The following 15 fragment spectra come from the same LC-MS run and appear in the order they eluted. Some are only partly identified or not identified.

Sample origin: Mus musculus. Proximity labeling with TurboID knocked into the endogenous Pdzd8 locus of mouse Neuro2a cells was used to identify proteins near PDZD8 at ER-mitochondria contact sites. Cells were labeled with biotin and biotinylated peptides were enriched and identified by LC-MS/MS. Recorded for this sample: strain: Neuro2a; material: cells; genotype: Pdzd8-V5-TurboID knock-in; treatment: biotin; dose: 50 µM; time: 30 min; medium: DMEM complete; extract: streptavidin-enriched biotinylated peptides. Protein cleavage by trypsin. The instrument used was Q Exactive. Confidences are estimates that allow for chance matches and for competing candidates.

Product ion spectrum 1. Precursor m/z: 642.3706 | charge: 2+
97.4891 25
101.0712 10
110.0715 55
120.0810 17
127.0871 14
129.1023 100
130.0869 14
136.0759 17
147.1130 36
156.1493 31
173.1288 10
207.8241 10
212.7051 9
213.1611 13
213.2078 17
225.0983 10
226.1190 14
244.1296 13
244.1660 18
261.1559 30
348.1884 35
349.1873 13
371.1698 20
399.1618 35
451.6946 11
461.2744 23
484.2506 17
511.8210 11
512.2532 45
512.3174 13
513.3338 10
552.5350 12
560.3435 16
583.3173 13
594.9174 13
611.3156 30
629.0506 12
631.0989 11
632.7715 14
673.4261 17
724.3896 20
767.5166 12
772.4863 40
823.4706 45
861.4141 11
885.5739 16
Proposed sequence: SSSHIVLVISNK
How sure: high
Mods: none
Organism: Mus musculus
Neutral mass: 1282.727 Da
Order not shown by the fragments: none
Interpreted peaks:
* 110.0715 = immonium H
* 129.1023 = y1-H2O
* 130.0869 = y1-NH3
* 147.1130 = y1
* 213.1611 = internal IV
* 225.0983 = internal SH
* 244.1296 = y2-NH3
* 261.1559 = y2
* 348.1884 = y3
* 371.1698 = a4
* 399.1618 = b4
* 461.2744 = y4
* 484.2506 = a5
* 511.8210 = y9++
* 512.2532 = b5
* 560.3435 = y5
* 583.3173 = a6
* 611.3156 = b6
* 673.4261 = y6
* 724.3896 = b7
* 772.4863 = y7
* 823.4706 = b8
* 885.5739 = y8

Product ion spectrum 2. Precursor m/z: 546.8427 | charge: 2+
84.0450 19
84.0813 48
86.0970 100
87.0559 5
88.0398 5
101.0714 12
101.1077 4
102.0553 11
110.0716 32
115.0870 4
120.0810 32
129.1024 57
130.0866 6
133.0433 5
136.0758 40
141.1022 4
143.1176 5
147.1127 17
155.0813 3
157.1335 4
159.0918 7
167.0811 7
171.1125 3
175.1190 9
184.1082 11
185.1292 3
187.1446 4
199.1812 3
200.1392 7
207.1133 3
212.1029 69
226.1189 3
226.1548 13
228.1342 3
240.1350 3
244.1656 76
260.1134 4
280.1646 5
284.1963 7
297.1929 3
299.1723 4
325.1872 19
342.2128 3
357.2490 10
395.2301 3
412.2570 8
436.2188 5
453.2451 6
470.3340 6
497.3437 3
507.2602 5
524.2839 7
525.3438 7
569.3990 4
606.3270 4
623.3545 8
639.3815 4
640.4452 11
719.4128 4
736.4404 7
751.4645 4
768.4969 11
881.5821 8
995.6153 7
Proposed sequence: [Acetyl]-LQKPNLLPK
How sure: low
Other candidates: LQK[Acetyl]PNLLPK, very low
Neutral mass: 1091.671 Da
Interpreted peaks (best match):
* 84.0450 = immonium Q-NH3
* 84.0813 = immonium K-NH3
* 86.0970 = immonium L/I
* 87.0559 = immonium N
* 101.0714 = immonium Q
* 101.1077 = immonium K
* 129.1024 = y1-H2O
* 130.0866 = y1-NH3
* 147.1127 = y1
* 226.1548 = y2-H2O
* 244.1656 = y2
* 325.1872 = internal PNL
* 357.2490 = y3
* 395.2301 = b3-NH3
* 412.2570 = b3
* 470.3340 = y4
* 606.3270 = b5-NH3
* 623.3545 = b5
* 719.4128 = b6-NH3
* 736.4404 = b6

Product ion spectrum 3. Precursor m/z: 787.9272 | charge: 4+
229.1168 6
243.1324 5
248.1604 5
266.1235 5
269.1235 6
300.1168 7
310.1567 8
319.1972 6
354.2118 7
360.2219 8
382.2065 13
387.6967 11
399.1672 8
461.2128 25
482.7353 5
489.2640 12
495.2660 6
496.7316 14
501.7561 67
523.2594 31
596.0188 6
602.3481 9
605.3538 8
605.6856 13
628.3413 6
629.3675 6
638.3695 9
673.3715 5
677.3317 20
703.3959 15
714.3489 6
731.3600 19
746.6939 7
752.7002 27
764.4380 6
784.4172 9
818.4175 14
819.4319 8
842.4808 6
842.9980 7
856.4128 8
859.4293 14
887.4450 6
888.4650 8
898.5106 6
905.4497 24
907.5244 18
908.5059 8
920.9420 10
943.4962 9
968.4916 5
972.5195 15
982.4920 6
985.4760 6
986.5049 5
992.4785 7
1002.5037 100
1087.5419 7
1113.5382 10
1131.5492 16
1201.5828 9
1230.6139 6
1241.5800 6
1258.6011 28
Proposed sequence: GGMQIFVKTLTGKTITLEVEPSDTIENVK
How sure: fairly high
Mods: none
Neutral mass: 3147.680 Da
Order not shown by the fragments: G1-E18, V28-K29
Interpreted peaks:
* 300.1168 = internal PSD
* 360.2219 = y3
* 489.2640 = y4
* 501.7561 = y9++
* 602.3481 = y5
* 673.3715 = b19+++
* 703.3959 = y6
* 818.4175 = y7
* 887.4450 = y8-H2O
* 905.4497 = y8
* 968.4916 = b27+++
* 985.4760 = y9-NH3
* 1002.5037 = y9
* 1113.5382 = y10-H2O
* 1131.5492 = y10
* 1230.6139 = y11

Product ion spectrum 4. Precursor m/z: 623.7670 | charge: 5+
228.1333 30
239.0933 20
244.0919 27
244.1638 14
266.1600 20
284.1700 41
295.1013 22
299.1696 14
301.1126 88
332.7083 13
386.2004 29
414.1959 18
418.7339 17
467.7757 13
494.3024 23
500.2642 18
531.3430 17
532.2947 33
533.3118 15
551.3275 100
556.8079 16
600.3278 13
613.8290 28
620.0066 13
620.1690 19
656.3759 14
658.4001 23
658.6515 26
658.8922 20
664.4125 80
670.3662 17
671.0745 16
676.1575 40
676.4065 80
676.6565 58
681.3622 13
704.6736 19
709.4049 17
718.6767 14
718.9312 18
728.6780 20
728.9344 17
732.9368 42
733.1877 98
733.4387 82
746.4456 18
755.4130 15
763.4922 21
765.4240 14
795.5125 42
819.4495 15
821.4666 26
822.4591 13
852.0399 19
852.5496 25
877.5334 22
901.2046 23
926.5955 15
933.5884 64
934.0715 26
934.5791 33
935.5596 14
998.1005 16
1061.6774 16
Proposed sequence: DAGGIAGLKSHLEYLSTLKVKGLVLGPIHK
How sure: fairly high
Mods: none
Organism: Mus musculus
Neutral mass: 3113.799 Da
Order not shown by the fragments: D1-G3, G7-L12, E13-Y14, S16-V20, G22-V24, P27-I28, H29-K30
Interpreted peaks:
* 228.1333 = internal GGI
* 244.0919 = b3
* 266.1600 = y2-H2O
* 284.1700 = y2
* 299.1696 = internal AGGI
* 301.1126 = b4
* 332.7083 = y6++
* 386.2004 = a5
* 414.1959 = b5
* 494.3024 = y4
* 531.3430 = y10++
* 551.3275 = y5
* 664.4125 = y6
* 746.4456 = y7-NH3
* 765.4240 = b9-H2O
* 795.5125 = y15++
* 852.0399 = y16++
* 877.5334 = y24+++
* 901.2046 = y25+++
* 933.5884 = y9
* 998.1005 = y18++
* 1061.6774 = y10

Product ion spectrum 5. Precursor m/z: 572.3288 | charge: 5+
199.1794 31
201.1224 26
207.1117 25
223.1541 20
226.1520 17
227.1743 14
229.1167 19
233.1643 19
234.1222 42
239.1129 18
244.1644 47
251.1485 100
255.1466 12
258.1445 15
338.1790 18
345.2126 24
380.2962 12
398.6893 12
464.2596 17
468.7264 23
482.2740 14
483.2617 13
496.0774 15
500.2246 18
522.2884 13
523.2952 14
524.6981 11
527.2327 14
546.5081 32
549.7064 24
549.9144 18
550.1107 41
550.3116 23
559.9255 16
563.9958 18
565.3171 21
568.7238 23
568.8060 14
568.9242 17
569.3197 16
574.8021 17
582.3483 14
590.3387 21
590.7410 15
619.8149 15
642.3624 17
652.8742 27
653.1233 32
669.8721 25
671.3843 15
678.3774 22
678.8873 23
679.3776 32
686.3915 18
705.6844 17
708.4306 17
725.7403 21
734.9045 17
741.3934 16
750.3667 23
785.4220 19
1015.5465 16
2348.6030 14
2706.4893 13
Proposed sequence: LHSFQHWLVKLIIKQM[Oxidation]MLIHTPK
How sure: low
Other candidates: LHSFQHWLVKLIIKQMM[Oxidation]LIHTPK, very low
Neutral mass: 2856.608 Da
Interpreted peaks (best match):
* 223.1541 = a2
* 226.1520 = y2-H2O
* 234.1222 = b4-H2O++
* 244.1644 = y2
* 251.1485 = b2
* 338.1790 = b3
* 345.2126 = y3
* 464.2596 = y4-H2O
* 468.7264 = b7++
* 482.2740 = y4
* 500.2246 = internal HSFQ
* 549.7064 = y22^5
* 568.7238 = precursor-H2O^5
* 568.9242 = precursor-NH3^5
* 574.8021 = b9++
* 669.8721 = y11-NH3++
* 678.3774 = y11++
* 686.3915 = b11-H2O++
* 708.4306 = y6
* 750.3667 = b6

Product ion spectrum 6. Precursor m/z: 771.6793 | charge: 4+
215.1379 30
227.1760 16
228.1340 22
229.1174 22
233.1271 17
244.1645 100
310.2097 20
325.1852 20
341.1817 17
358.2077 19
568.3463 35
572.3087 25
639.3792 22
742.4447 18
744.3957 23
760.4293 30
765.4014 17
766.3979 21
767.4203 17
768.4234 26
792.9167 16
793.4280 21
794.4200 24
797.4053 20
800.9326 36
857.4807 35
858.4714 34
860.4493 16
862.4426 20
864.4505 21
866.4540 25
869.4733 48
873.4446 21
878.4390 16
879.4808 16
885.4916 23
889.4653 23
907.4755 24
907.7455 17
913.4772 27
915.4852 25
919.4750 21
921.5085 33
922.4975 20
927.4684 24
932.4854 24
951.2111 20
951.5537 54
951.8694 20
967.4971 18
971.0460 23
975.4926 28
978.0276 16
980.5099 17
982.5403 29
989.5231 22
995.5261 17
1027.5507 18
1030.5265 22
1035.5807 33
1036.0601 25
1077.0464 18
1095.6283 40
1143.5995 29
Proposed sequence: KMDDKALLVEVQLLESKTYHALSNLPK
How sure: fairly high
Mods: none
Organism: Mus musculus
Neutral mass: 3082.688 Da
Order not shown by the fragments: K1-L8, E15-K17, T18-H20, A21-L25, P26-K27
Interpreted peaks:
* 244.1645 = y2
* 325.1852 = internal NLP
* 572.3087 = b10++
* 742.4447 = y7
* 744.3957 = y13++
* 767.4203 = precursor-NH3++++
* 800.9326 = y14++
* 857.4807 = y15++
* 915.4852 = b8
* 921.5085 = y16++
* 971.0460 = b17++
* 1035.5807 = y18++
* 1143.5995 = b10

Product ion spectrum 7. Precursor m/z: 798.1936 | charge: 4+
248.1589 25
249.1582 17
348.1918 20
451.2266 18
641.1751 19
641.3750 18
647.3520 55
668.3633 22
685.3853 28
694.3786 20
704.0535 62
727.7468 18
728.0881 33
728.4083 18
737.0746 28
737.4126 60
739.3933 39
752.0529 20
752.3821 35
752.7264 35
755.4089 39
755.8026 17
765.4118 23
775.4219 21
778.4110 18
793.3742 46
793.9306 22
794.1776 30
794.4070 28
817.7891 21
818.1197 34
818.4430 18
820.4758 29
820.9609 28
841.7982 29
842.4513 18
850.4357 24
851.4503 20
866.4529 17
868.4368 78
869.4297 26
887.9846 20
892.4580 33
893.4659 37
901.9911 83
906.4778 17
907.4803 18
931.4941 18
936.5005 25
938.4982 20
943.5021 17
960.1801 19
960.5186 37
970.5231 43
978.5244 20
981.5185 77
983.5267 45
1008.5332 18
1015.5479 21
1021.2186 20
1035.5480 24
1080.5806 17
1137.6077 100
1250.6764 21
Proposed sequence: KLAAQSC[Carbamidomethyl]ALSLVRQLYHLGVIEAYSGLTK
How sure: high
Mods: carbamidomethylation on C7
Organism: Mus musculus
Neutral mass: 3188.745 Da
Order not shown by the fragments: A3-Q5, S6-L9, S10-L15, Y24-L27, T28-K29
Interpreted peaks:
* 248.1589 = y2
* 647.3520 = b17+++
* 668.3633 = y6
* 685.3853 = y13-H2O++
* 694.3786 = y13++
* 704.0535 = b19+++
* 737.0746 = b20+++
* 737.4126 = b20+++ isotope
* 739.3933 = y7
* 755.4089 = b14-NH3++
* 793.9306 = precursor-NH3++++
* 794.1776 = precursor-NH3++++ isotope
* 817.7891 = b22+++
* 818.1197 = b22+++ isotope
* 820.4758 = b15++
* 850.4357 = y8-H2O
* 868.4368 = y8
* 893.4659 = y24+++
* 901.9911 = b16++
* 943.5021 = b9
* 970.5231 = b17++
* 981.5185 = y9
* 983.5267 = y27+++
* 1015.5479 = y18-NH3++
* 1021.2186 = y28+++
* 1080.5806 = y10
* 1137.6077 = y11
* 1250.6764 = y12

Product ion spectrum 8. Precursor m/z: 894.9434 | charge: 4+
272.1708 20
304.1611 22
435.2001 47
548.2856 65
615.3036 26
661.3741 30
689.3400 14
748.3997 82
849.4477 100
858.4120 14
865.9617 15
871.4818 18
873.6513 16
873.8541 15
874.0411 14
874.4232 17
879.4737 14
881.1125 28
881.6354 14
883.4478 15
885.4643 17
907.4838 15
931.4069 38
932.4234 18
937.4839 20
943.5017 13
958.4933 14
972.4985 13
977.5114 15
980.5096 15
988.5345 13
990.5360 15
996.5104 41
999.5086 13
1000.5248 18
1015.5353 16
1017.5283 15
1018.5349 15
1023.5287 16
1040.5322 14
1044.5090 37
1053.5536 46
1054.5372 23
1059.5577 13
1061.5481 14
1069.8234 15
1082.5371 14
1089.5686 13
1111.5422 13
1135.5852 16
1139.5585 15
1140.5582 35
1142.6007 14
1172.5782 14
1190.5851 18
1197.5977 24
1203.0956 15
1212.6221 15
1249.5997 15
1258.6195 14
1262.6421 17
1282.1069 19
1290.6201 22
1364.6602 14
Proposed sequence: K[Acetyl]LSDQC[Carbamidomethyl]TGLQGFLVFHSFGGGTGSGFTSLLMER
How sure: medium
Other candidates: [Acetyl]-KLSDQC[Carbamidomethyl]TGLQGFLVFHSFGGGTGSGFTSLLMER, very low
Organism: Mus musculus
Neutral mass: 3575.744 Da
Interpreted peaks (best match):
* 304.1611 = y2
* 435.2001 = y3
* 548.2856 = y4
* 661.3741 = y5
* 689.3400 = b12++
* 748.3997 = y6
* 849.4477 = y7
* 932.4234 = b8
* 937.4839 = b16++
* 996.5104 = y8
* 1053.5536 = y9
* 1054.5372 = b18++
* 1111.5422 = b20++
* 1140.5582 = y10
* 1190.5851 = b22++
* 1197.5977 = y11
* 1282.1069 = b25-H2O++
* 1364.6602 = b26++

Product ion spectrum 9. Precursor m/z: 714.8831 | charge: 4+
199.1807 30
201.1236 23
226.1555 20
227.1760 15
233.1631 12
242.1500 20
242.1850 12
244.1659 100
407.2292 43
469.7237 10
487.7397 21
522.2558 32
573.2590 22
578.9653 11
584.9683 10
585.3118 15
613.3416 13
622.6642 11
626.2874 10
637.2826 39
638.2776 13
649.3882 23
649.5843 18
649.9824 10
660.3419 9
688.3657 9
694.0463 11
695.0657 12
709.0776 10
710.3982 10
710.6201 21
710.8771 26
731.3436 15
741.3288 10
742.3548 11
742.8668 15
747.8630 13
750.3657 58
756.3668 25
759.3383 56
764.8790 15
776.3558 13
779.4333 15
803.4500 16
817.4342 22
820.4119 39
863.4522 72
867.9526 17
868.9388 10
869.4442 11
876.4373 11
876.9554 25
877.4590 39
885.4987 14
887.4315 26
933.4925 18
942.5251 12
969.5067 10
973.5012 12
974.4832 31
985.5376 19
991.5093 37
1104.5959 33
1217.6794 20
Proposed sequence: EDRATWKSNYFLKIIQLLDDYPK
How sure: fairly high
Mods: none
Organism: Mus musculus
Neutral mass: 2855.503 Da
Order not shown by the fragments: E1-T5, N9-Y10, F11-L12, P22-K23
Interpreted peaks:
* 199.1807 = internal II-CO
* 226.1555 = y2-H2O
* 227.1760 = internal II
* 242.1500 = internal IQ
* 242.1850 = internal LK
* 244.1659 = y2
* 407.2292 = y3
* 487.7397 = b8++
* 522.2558 = y4
* 573.2590 = b5
* 584.9683 = b14+++
* 622.6642 = b15+++
* 626.2874 = b10++
* 637.2826 = y5
* 710.6201 = precursor-NH3++++
* 710.8771 = precursor-NH3++++ isotope
* 731.3436 = a6
* 741.3288 = b6-H2O
* 747.8630 = b12-NH3++
* 750.3657 = y6
* 756.3668 = b12++
* 759.3383 = b6
* 817.4342 = b20+++
* 820.4119 = b13++
* 863.4522 = y7
* 867.9526 = b14-H2O++
* 876.9554 = b14++
* 877.4590 = b14++ isotope
* 887.4315 = b7
* 933.4925 = b15++
* 973.5012 = y8-H2O
* 974.4832 = b8
* 985.5376 = y16++
* 991.5093 = y8
* 1104.5959 = y9
* 1217.6794 = y10

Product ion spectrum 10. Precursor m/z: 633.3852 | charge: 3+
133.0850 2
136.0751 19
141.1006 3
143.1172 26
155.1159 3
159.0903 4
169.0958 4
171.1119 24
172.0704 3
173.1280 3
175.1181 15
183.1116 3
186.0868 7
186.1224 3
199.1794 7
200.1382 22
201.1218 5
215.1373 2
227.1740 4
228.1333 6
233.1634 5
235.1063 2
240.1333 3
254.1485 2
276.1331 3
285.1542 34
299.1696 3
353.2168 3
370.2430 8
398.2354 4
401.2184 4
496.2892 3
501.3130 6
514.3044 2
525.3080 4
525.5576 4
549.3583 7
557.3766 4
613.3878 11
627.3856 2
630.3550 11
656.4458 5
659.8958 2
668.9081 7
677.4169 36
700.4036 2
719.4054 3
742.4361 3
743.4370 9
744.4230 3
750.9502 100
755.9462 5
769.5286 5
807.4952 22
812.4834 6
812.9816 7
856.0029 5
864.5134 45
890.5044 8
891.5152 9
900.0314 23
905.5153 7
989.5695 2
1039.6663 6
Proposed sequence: VANIFQQIQLVLLSRR
How sure: high
Mods: none
Neutral mass: 1897.134 Da
Order not shown by the fragments: I8-R15
Interpreted peaks:
* 143.1172 = a2
* 171.1119 = b2
* 173.1280 = internal LS-CO
* 175.1181 = y1
* 183.1116 = internal LS-H2O
* 186.0868 = internal AN
* 199.1794 = internal LL-CO
* 200.1382 = internal NI-CO
* 201.1218 = internal LS
* 227.1740 = internal LL
* 228.1333 = internal NI
* 276.1331 = internal FQ
* 285.1542 = b3
* 299.1696 = internal ANI
* 370.2430 = a4
* 398.2354 = b4
* 514.3044 = y4-NH3
* 549.3583 = y9++
* 613.3878 = y10++
* 668.9081 = y11-NH3++
* 677.4169 = y11++
* 742.4361 = y12-NH3++
* 750.9502 = y12++
* 807.4952 = y13++
* 856.0029 = y14-NH3++
* 864.5134 = y14++
* 891.5152 = y15-NH3++
* 900.0314 = y15++

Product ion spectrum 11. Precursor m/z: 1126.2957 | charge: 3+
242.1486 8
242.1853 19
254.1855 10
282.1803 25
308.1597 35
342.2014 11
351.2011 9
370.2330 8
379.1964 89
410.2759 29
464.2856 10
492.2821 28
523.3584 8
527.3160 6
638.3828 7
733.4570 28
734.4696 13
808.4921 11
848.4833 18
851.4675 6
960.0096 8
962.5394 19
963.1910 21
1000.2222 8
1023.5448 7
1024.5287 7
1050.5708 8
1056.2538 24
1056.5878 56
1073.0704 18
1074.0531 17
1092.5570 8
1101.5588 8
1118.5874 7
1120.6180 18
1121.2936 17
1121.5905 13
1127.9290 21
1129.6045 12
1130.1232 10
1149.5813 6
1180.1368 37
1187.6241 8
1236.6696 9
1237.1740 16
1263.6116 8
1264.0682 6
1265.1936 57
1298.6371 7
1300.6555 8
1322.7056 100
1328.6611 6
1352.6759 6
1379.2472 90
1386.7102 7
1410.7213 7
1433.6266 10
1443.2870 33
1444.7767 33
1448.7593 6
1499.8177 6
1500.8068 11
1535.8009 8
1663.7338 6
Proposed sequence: [Gln->pyro-Glu]-QVPALKIDGITIVQSLAIMEYLEETRPIPR
How sure: fairly high
Mods: cyclisation to pyroglutamate on the N-terminus
Organism: Mus musculus
Neutral mass: 3375.865 Da
Order not shown by the fragments: Q1-V2, Q14-E24, T25-R30
Interpreted peaks:
* 242.1853 = internal LK
* 282.1803 = internal PAL
* 308.1597 = b3
* 351.2011 = a4
* 370.2330 = y6++
* 379.1964 = b4
* 410.2759 = internal PALK
* 464.2856 = a5
* 492.2821 = b5
* 523.3584 = internal PALKI
* 638.3828 = internal PALKID
* 733.4570 = b7
* 848.4833 = b8
* 851.4675 = y7-NH3
* 1023.5448 = y17++
* 1056.2538 = y28+++
* 1056.5878 = y28+++ isotope
* 1073.0704 = y18++
* 1120.6180 = precursor-NH3+++
* 1129.6045 = y19++
* 1180.1368 = y20++
* 1236.6696 = y21++
* 1237.1740 = y21++ isotope
* 1265.1936 = y22++
* 1322.7056 = y23++
* 1379.2472 = y24++
* 1443.2870 = y25++
* 1499.8177 = y26++

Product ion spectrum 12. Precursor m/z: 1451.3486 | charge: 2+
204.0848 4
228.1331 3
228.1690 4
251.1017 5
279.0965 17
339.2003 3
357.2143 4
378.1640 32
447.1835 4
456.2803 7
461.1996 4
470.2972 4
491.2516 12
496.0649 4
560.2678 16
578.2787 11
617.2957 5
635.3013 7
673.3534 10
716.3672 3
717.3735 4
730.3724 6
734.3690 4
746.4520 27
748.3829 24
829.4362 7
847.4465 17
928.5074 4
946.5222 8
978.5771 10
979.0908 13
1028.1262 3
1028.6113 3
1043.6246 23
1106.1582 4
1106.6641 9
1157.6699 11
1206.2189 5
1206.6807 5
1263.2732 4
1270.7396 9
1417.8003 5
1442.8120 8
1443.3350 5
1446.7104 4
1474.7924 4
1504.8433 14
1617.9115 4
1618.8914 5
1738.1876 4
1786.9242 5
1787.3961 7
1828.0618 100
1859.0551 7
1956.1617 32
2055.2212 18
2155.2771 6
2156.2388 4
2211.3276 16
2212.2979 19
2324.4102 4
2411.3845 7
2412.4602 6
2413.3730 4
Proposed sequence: DYVISLGVVKPLLSFINPSIPITFLR
How sure: high
Mods: none
Organism: Mus musculus
Neutral mass: 2900.683 Da
Order not shown by the fragments: D1-Y2, P11-L12, S19-I20, P21-R26
Interpreted peaks:
* 228.1331 = internal IN
* 228.1690 = internal VK
* 251.1017 = a2
* 279.0965 = b2
* 357.2143 = internal SLGV
* 378.1640 = b3
* 491.2516 = b4
* 560.2678 = b5-H2O
* 578.2787 = b5
* 673.3534 = b6-H2O
* 730.3724 = b7-H2O
* 746.4520 = y6
* 748.3829 = b7
* 829.4362 = b8-H2O
* 847.4465 = b8
* 928.5074 = b9-H2O
* 946.5222 = b9
* 978.5771 = b18++
* 1028.1262 = y18++
* 1043.6246 = y9
* 1106.1582 = y20++
* 1106.6641 = y20++ isotope
* 1157.6699 = y10
* 1206.2189 = y22++
* 1270.7396 = y11
* 1417.8003 = y12
* 1442.8120 = precursor-NH3++
* 1504.8433 = y13
* 1617.9115 = y14
* 1828.0618 = y16
* 1859.0551 = b17
* 1956.1617 = y17
* 2055.2212 = y18
* 2156.2388 = b20
* 2211.3276 = y20
* 2324.4102 = y21

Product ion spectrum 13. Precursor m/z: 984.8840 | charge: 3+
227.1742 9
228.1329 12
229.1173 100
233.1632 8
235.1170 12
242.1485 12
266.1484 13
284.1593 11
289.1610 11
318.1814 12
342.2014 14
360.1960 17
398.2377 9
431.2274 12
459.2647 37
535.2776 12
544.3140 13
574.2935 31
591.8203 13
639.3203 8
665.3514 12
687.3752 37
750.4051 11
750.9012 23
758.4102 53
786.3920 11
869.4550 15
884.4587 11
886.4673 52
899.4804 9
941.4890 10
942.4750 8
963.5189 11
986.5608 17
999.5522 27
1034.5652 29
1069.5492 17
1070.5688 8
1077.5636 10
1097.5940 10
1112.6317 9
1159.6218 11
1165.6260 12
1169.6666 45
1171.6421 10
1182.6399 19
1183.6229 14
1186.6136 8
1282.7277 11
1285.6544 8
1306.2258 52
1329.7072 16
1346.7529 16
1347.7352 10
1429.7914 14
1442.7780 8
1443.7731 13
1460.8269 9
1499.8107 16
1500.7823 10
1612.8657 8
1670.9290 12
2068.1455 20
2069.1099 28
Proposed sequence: DLIPSVFLPHYQIFIGLLQALDVANR
How sure: high
Mods: none
Organism: Mus musculus
Neutral mass: 2951.630 Da
Order not shown by the fragments: D1-L2, P4-L8, P9-Y11, Q12-I13, N25-R26
Interpreted peaks:
* 227.1742 = internal LI
* 229.1173 = b2
* 235.1170 = internal PH
* 242.1485 = internal QI
* 266.1484 = internal PSV-H2O
* 284.1593 = internal PSV
* 289.1610 = y2
* 318.1814 = internal FIG
* 342.2014 = b3
* 360.1960 = y3
* 431.2274 = internal PSVF
* 459.2647 = y4
* 544.3140 = internal PSVFL
* 574.2935 = y5
* 639.3203 = internal PHYQI
* 687.3752 = y6
* 758.4102 = y7
* 786.3920 = internal PHYQIF
* 869.4550 = y8-NH3
* 886.4673 = y8
* 999.5522 = y9
* 1034.5652 = y18++
* 1112.6317 = y10
* 1169.6666 = y11
* 1282.7277 = y12
* 1306.2258 = y23++
* 1429.7914 = y13
* 1670.9290 = y15
* 2068.1455 = y18

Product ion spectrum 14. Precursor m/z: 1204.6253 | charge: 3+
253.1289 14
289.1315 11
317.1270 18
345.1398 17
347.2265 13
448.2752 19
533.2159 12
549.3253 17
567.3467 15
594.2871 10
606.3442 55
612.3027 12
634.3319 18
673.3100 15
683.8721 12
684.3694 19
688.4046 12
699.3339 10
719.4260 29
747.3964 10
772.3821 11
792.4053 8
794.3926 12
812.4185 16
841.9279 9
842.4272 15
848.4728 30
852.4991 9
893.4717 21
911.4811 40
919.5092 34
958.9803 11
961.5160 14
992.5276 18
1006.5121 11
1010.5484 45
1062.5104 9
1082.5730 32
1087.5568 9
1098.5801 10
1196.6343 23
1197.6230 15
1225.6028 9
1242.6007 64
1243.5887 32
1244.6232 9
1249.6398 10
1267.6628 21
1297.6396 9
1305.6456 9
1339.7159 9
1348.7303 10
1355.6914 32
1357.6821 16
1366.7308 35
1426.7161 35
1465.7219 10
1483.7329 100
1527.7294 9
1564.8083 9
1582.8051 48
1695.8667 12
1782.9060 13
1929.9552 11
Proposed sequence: EAGSPGLSLVVWAVC[Carbamidomethyl]GVFSIVGALC[Carbamidomethyl]YAELGTTISK
How sure: high
Mods: carbamidomethylation on C15 and carbamidomethylation on C25
Organism: Mus musculus
Neutral mass: 3610.854 Da
Order not shown by the fragments: E1-S4, P5-L7, C15-F18, I33-K35
Interpreted peaks:
* 317.1270 = internal VC[Carbamidomethyl]G
* 345.1398 = b4
* 347.2265 = y3
* 448.2752 = y4
* 549.3253 = y5
* 567.3467 = internal PGLSLV
* 594.2871 = b7-H2O
* 606.3442 = y6
* 612.3027 = b7
* 699.3339 = b8
* 719.4260 = y7
* 794.3926 = b9-H2O
* 812.4185 = b9
* 848.4728 = y8
* 893.4717 = b10-H2O
* 911.4811 = b10
* 919.5092 = y9
* 992.5276 = b11-H2O
* 1006.5121 = y19-NH3++
* 1010.5484 = b11
* 1082.5730 = y10
* 1196.6343 = b12
* 1242.6007 = y11
* 1249.6398 = b13-H2O
* 1267.6628 = b13
* 1348.7303 = b14-H2O
* 1355.6914 = y12
* 1366.7308 = b14
* 1426.7161 = y13
* 1465.7219 = y14-H2O
* 1483.7329 = y14
* 1564.8083 = y15-H2O
* 1582.8051 = y15
* 1695.8667 = y16
* 1782.9060 = y17

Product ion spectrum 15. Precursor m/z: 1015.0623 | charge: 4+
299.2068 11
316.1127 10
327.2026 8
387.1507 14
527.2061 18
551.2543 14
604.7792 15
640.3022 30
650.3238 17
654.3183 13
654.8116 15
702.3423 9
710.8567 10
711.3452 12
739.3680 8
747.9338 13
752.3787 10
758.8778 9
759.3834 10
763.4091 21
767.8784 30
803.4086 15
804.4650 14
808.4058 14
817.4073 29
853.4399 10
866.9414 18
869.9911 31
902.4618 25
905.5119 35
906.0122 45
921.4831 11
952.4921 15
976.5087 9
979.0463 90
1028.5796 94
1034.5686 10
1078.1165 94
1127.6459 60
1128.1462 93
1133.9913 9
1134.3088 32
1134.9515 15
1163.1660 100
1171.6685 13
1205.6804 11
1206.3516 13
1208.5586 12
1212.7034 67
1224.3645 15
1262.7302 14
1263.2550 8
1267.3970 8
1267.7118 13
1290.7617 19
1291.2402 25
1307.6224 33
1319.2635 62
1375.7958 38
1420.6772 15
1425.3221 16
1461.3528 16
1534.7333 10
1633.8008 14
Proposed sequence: AGEEGTIGAVDHAVIGGVVAVVVFAMLC[Carbamidomethyl]LLIILGRYFAR
How sure: high
Mods: carbamidomethylation on C28
Organism: Mus musculus
Neutral mass: 4056.220 Da
Order not shown by the fragments: A1-E4, G5-T6, G8-A13, C28-R39
Interpreted peaks:
* 316.1127 = internal GEE
* 327.2026 = internal VIGG
* 387.1507 = b4
* 527.2061 = b6-H2O
* 604.7792 = b13++
* 640.3022 = b7-H2O
* 654.3183 = b14++
* 710.8567 = b15++
* 739.3680 = b16++
* 747.9338 = y12++
* 752.3787 = y6-NH3
* 758.8778 = b17-H2O++
* 759.3834 = b17-H2O++ isotope
* 767.8784 = b17++
* 804.4650 = y13++
* 808.4058 = b18-H2O++
* 817.4073 = b18++
* 866.9414 = b19++
* 869.9911 = y14++
* 902.4618 = b20++
* 905.5119 = y15++
* 906.0122 = y15++ isotope
* 979.0463 = y16++
* 1028.5796 = y17++
* 1078.1165 = y18++
* 1127.6459 = y19++
* 1128.1462 = y19++ isotope
* 1133.9913 = y32+++
* 1163.1660 = y20++
* 1171.6685 = y33+++
* 1208.5586 = b13
* 1212.7034 = y21++
* 1224.3645 = y35+++
* 1290.7617 = y23++
* 1307.6224 = b14
* 1319.2635 = y24++
* 1375.7958 = y25++
* 1425.3221 = y26++
* 1534.7333 = b17
* 1633.8008 = b18